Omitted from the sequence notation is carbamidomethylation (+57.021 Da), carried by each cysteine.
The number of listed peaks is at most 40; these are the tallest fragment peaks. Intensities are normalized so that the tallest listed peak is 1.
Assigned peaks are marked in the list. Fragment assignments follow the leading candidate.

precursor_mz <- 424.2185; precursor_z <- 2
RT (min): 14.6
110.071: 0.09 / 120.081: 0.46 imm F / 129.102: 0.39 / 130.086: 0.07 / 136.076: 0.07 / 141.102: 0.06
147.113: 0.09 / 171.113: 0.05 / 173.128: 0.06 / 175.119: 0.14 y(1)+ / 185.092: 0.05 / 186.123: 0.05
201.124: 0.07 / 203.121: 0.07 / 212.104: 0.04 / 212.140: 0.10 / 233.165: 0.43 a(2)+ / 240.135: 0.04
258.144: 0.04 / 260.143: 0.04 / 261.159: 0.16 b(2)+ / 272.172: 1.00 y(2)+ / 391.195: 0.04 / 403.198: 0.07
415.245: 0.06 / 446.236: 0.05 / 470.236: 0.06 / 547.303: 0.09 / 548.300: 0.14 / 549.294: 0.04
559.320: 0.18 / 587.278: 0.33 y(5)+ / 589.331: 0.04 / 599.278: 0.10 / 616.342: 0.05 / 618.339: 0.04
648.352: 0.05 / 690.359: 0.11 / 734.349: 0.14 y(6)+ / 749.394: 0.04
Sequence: LFAEDPR - 85%
PTMs: none
Formula: C38H58N10O12
Monoisotopic mass: 846.4236 Da
Matched intensity: 51%
Backbone bonds with an ion: 4 of 6
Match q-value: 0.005

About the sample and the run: Origin (species): Scophthalmus maximus. Recorded for this sample: material: liver lipid droplets; time: 48 hours post-injection; treatment: PBS injection (control). Cleaved with trypsin. The peptide ions were fragmented by HCD; the mass spectrometer was Q Exactive HF.